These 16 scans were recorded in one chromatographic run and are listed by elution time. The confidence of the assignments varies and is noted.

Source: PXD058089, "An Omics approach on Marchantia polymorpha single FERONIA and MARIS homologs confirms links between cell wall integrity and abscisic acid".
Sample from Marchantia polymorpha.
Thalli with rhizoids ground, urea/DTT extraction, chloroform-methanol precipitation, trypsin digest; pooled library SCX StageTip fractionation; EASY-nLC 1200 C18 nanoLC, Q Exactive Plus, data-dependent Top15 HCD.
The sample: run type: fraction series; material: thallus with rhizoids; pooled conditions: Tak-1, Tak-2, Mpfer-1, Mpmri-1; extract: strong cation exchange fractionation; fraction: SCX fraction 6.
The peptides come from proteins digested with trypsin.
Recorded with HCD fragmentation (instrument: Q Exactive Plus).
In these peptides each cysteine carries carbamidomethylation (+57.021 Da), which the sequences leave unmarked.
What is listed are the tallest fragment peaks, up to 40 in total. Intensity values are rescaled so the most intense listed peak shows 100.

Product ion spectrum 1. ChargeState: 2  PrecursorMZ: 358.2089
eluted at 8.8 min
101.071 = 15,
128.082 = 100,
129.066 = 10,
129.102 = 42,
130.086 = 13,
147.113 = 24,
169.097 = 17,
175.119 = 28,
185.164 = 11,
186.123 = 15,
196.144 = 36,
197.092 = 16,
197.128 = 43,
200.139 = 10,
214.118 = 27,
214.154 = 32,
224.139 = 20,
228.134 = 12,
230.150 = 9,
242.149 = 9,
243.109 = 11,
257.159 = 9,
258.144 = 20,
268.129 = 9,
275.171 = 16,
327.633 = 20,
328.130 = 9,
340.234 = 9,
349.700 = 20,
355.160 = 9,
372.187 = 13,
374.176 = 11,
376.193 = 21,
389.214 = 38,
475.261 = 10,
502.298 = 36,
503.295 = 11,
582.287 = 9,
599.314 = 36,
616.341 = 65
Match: VNIGNAK [70%]; else VNGGLQK [15%]
Ions assigned (top candidate): y(1)-H2O (129.102), y(1)-NH3 (130.086), y(1) (147.113), a(2) (186.123), b(2)-NH3 (197.092), y(2)-H2O (200.139), b(2) (214.118), GNA internal (243.109), y(4)-NH3 (372.187), y(4) (389.214), y(5) (502.298), y(6)-NH3 (599.314), y(6) (616.341)

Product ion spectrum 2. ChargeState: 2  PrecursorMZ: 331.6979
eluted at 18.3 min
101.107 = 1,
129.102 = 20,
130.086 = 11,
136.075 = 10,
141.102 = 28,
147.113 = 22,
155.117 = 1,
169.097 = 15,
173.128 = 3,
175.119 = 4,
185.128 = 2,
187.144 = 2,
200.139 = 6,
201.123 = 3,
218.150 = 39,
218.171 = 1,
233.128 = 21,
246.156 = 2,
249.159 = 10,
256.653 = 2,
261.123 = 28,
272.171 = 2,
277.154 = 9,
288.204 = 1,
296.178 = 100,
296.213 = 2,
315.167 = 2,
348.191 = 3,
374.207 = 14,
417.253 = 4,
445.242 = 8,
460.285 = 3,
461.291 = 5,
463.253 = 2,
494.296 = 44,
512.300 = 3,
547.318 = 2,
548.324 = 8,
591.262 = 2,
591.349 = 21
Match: AKSSAAK [45%]
Ions assigned: imm K (101.107), y(1)-H2O (129.102), y(1)-NH3 (130.086), y(1) (147.113), b(2) (200.139), y(2)-NH3 (201.123), y(2) (218.150), y(6)(2+) (296.178), b(4) (374.207), b(5) (445.242), y(5) (463.253), y(6) (591.349)

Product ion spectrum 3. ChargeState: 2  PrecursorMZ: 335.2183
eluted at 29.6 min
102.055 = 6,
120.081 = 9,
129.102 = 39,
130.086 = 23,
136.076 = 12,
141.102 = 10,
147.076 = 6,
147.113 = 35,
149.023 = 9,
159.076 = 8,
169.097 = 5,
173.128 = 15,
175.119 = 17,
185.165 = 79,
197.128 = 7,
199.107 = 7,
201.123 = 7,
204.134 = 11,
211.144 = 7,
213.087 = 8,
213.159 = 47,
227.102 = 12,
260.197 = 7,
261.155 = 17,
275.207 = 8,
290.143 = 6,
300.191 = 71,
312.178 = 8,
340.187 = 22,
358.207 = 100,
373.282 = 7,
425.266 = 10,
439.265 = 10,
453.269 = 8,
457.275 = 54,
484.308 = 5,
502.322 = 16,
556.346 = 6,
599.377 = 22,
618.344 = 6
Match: LVVPGGK [98%]
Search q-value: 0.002 | Residues the ladder does not order: none
Ions assigned: y(1)-H2O (129.102), y(1)-NH3 (130.086), y(1) (147.113), a(2) (185.165), VP internal (197.128), y(2) (204.134), b(2) (213.159), y(3) (261.155), y(4) (358.207), y(5) (457.275), y(6) (556.346)

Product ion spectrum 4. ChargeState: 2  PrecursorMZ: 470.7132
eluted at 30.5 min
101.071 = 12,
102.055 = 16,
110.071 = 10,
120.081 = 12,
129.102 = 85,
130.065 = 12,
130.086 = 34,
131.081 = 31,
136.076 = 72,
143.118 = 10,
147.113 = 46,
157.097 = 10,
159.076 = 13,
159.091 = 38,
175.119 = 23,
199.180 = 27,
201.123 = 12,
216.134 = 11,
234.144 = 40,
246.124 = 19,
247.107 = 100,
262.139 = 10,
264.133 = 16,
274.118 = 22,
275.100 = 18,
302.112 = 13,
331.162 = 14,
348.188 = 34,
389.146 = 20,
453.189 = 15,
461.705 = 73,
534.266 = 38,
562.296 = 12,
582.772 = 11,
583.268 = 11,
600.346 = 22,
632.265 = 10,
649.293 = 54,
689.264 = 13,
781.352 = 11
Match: QYDWNSK [98%]
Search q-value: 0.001 | Residues the ladder does not order: Q1-Y2
Ions assigned: a(1) (101.071), y(1)-H2O (129.102), y(1)-NH3 (130.086), imm Y (136.076), y(1) (147.113), imm W (159.091), y(2)-H2O (216.134), y(2) (234.144), a(2) (264.133), b(2)-H2O (274.118), b(2)-NH3 (275.100), DW internal (302.112), y(3)-NH3 (331.162), y(3) (348.188), b(3)-H2O (389.146), precursor-H2O(2+) (461.705), y(4) (534.266), y(5)-NH3 (632.265), y(5) (649.293), b(5)-H2O (689.264)

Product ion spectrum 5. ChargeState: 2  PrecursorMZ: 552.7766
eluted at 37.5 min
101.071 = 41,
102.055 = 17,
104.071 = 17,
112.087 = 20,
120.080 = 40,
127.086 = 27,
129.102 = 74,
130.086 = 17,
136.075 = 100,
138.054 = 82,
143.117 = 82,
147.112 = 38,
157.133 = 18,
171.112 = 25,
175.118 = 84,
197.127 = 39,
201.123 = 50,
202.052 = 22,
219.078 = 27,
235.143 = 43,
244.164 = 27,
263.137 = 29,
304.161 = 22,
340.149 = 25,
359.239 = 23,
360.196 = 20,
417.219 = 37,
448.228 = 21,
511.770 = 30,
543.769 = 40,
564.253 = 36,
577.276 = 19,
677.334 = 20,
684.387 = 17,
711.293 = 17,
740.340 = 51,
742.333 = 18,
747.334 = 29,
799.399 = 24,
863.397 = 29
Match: QLDALM(+15.99)GANR [95%]
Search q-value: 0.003 | Residues the ladder does not order: Q1-L2, D3-A4, A8-N9
Ions assigned: a(1) (101.071), imm R-NH3 (112.087), y(1) (175.118), b(3)-NH3 (340.149), y(3) (360.196), y(4) (417.219), precursor-H2O(2+) (543.769), y(5) (564.253), y(6) (677.334), y(8)-CH4SO (799.399), y(8) (863.397)

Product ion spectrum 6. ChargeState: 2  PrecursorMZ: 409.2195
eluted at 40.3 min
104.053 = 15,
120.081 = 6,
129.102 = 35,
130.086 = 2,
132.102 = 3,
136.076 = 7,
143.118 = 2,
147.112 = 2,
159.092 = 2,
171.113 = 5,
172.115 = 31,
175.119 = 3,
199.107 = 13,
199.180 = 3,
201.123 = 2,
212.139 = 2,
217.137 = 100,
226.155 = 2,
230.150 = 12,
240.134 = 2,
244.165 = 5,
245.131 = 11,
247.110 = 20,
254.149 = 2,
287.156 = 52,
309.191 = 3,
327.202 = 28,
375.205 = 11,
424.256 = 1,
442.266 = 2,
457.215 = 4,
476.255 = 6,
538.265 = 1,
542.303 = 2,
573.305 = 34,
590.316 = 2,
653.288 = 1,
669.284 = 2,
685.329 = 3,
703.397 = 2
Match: no confident match

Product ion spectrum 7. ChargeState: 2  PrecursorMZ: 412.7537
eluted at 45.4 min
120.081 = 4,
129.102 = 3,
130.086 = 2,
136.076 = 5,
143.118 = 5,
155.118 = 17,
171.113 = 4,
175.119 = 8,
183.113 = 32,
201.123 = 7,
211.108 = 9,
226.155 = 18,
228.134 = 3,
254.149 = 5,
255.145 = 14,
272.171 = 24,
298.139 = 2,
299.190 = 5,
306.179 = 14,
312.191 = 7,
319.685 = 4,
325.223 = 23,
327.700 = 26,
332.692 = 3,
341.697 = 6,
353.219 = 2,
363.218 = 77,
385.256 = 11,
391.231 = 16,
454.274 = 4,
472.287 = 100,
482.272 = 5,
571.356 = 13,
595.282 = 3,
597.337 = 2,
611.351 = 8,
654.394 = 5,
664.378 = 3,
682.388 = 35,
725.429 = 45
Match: VPVEKPR [30%]
Ions assigned: y(1) (175.119), y(2)-NH3 (255.145), y(2) (272.171), y(5)-NH3(2+) (306.179), y(6)(2+) (363.218), y(5)-NH3 (611.351), y(6) (725.429)

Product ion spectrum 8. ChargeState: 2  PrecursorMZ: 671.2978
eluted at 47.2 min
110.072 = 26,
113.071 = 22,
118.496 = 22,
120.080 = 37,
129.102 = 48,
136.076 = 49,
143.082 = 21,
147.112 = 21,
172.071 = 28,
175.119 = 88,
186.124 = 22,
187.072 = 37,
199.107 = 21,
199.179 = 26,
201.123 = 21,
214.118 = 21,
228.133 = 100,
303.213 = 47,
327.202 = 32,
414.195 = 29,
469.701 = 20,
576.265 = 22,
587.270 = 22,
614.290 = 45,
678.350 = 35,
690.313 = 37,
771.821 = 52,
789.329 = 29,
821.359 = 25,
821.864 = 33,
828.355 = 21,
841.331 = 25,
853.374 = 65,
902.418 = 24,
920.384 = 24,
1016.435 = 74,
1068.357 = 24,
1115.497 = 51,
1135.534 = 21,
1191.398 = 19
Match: no reliable match

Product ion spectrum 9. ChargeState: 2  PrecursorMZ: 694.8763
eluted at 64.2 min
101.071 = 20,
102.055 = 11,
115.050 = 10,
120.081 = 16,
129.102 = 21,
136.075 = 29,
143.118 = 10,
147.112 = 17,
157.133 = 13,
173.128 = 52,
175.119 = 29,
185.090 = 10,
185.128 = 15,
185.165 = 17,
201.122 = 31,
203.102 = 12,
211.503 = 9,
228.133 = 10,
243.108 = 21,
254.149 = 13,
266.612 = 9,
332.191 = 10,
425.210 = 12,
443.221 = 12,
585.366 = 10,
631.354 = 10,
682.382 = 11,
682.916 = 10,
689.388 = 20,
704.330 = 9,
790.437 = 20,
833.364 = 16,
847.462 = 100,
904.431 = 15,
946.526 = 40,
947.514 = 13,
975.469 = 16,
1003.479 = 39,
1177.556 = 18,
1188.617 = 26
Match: SLGGQVGTGLSGISR [90%]
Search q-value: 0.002 | Residues the ladder does not order: S1-L2, G3-Q5, G9-S14
Ions assigned: imm Q (101.071), GG internal (115.050), a(2) (173.128), y(1) (175.119), b(2) (201.122), QV internal (228.133), GGQ internal (243.108), b(5)-H2O (425.210), b(5) (443.221), y(7) (689.388), y(8) (790.437), y(9) (847.462), y(10) (946.526), y(13) (1188.617)

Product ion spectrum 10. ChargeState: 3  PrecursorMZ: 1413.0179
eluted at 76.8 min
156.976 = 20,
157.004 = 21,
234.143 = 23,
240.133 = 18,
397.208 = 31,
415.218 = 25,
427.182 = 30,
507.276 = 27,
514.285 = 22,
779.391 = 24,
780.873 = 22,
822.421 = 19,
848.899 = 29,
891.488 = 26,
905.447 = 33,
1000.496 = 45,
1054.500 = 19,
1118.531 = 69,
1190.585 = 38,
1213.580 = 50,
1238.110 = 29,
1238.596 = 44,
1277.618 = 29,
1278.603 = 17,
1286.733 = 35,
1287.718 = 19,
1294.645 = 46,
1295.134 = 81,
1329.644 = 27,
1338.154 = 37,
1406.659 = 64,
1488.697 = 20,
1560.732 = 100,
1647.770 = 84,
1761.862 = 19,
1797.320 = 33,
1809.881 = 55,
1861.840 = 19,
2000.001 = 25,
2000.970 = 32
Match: no reliable match

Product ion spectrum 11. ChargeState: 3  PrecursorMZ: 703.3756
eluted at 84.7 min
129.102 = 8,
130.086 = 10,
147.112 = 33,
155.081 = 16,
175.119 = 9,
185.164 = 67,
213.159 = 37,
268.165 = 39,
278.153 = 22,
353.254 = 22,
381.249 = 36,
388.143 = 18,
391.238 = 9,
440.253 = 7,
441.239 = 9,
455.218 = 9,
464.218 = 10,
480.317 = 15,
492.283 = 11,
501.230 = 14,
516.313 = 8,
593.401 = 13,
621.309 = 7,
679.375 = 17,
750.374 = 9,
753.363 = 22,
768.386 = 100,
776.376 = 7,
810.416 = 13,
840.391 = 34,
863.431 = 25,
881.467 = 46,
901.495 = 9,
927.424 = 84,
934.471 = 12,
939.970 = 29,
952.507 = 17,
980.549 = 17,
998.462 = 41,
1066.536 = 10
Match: VAVKM(+15.99)LLIPEASSMKESMK [85%]
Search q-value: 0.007 | Residues the ladder does not order: V1-E10, M14-S17
Ions assigned: y(1)-H2O (129.102), y(1)-NH3 (130.086), y(1) (147.112), y(2) (278.153), b(4)-NH3 (381.249), y(8)(2+) (464.218), y(6) (753.363), y(7) (840.391), y(8) (927.424), y(9) (998.462)

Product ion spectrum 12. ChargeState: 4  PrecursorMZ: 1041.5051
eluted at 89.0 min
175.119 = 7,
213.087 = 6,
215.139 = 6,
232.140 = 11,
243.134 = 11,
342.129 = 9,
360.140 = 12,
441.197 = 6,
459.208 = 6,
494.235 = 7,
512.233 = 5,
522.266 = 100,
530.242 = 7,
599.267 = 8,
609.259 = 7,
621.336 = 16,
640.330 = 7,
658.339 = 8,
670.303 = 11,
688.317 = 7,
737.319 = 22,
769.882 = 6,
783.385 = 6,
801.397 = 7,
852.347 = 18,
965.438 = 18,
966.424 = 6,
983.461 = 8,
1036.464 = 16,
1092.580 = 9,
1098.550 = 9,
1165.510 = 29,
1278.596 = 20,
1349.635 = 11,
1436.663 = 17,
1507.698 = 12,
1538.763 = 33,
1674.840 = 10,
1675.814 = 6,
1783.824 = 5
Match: no confident match

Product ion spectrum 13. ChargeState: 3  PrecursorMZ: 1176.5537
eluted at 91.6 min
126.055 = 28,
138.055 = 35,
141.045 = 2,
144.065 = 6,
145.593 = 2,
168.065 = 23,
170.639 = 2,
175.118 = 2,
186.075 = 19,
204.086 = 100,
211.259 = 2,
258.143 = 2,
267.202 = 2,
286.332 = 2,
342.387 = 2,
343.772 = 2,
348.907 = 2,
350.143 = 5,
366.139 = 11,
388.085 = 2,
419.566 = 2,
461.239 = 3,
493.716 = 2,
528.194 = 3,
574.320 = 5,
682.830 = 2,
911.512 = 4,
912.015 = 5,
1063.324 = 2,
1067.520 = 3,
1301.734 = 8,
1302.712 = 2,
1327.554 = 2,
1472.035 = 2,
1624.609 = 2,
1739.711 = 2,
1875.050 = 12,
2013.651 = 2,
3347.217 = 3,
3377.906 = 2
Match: unknown

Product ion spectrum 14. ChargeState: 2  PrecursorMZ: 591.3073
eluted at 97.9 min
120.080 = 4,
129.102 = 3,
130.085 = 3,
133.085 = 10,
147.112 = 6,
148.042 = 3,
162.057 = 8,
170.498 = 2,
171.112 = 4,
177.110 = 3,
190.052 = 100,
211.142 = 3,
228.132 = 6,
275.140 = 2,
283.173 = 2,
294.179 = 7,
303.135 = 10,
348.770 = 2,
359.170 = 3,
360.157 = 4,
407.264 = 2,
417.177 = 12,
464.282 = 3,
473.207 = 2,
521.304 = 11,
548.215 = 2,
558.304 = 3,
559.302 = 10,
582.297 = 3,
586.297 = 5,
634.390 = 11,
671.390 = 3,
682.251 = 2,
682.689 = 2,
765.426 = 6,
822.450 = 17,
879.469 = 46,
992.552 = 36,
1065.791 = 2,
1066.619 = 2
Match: not identified

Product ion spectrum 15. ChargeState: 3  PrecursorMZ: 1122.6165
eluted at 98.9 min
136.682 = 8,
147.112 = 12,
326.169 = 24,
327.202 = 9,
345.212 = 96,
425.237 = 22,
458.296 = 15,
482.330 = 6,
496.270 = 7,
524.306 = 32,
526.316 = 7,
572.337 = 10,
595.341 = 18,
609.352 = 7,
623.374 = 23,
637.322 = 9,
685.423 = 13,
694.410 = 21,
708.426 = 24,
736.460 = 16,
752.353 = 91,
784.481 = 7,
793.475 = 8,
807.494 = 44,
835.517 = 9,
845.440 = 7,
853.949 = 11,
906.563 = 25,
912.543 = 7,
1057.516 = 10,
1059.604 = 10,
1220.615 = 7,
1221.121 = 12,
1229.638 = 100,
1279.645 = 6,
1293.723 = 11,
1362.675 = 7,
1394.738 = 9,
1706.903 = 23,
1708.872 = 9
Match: unknown

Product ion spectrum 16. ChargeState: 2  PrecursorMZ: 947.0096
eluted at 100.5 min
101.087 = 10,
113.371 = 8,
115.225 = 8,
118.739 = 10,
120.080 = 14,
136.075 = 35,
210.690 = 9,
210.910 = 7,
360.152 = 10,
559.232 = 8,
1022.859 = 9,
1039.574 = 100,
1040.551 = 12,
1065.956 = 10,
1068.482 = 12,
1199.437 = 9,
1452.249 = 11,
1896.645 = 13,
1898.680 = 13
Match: unidentified